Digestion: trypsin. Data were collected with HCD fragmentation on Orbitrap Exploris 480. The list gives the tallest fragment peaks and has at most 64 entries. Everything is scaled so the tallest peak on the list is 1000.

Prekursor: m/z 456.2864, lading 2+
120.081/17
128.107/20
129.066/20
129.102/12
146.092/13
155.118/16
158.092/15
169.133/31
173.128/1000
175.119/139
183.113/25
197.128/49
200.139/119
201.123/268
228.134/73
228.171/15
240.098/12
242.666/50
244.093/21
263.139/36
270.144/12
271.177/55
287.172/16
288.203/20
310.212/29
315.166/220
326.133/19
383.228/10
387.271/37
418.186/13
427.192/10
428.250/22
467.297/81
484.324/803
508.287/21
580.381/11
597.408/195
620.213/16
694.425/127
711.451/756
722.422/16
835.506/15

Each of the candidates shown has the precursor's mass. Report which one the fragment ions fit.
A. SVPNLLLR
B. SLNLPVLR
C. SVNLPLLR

B fits best.

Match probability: 99%
Fragment annotation:
| m/z | ion |
|---|---|
| 173.128 | a2 |
| 484.324 | y4 |
| 711.451 | y6 |
| 201.123 | b2 |
| 315.166 | b3 |
| 597.408 | y5 |
| 175.119 | y1 |
| 694.425 | y6-NH3 |
| 200.139 | internal LN-CO |
| 467.297 | y4-NH3 |
| 228.134 | internal LN |
| 271.177 | y2-NH3 |
| 242.666 | y4^2 |
| 197.128 | internal PV |
| 387.271 | y3 |
| 169.133 | internal PV-CO |
| 310.212 | internal LPV |
| 183.113 | b2-H2O |
| 428.250 | b4 |
| 288.203 | y2 |
| 287.172 | a3 |
| 158.092 | y1-NH3 |
| 580.381 | y5-NH3 |